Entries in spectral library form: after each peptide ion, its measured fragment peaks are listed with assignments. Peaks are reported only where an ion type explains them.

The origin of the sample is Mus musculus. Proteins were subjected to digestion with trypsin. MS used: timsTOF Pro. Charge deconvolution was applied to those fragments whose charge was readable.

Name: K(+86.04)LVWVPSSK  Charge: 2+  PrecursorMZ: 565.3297
<pre>
300.229 / 34 "a2"
328.222 / 41 "b2"
418.229 / 99 "y4"
427.289 / 62 "b3"
517.297 / 52 "y5"
613.369 / 33 "b4"
703.376 / 173 "y6"
712.441 / 52 "b5"
802.444 / 296 "y7"
915.531 / 38 "y8"
1129.659 / 999 "precursor"
</pre>
Estimated confidence: fairly high